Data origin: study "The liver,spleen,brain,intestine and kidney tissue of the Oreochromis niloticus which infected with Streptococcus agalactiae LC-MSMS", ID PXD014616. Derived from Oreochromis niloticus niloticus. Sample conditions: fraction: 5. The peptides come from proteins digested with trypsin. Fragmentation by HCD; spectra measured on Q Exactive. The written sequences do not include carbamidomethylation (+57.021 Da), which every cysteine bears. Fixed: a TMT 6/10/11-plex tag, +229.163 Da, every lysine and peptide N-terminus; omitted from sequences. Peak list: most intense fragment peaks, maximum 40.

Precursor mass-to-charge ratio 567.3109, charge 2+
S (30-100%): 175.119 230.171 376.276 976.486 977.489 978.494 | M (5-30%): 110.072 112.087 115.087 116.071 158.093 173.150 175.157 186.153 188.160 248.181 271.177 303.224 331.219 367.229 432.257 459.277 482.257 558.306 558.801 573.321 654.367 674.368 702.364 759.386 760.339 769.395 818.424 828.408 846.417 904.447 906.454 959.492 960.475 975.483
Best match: TQNEGSLR
Certainty: 99%
Formula: C43[13C]4H81N14[15N]O17; Error: +2.9 ppm; Matched intensity: 48%; Bond coverage: 7 of 7; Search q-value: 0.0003; Species: Oreochromis niloticus; Measured neutral mass: 1132.607 Da
Explained peaks:
* 230.171 = whole tag
* 175.119 = y1+
* 432.257 = y4+
* 846.417 = b6+
* 158.093 = y1-NH3+
* 702.364 = b4+
* 759.386 = b5+
* 558.801 = parent-NH3++
* 558.306 = parent-H2O++
* 459.277 = b2+
* 573.321 = b3+
* 331.219 = b1+
* 271.177 = y2-NH3+
* 112.087 = imm R-NH3
* 828.408 = b6-H2O+
* 959.492 = b7+
* 674.368 = a4+
* 303.224 = a1+
* 818.424 = a6+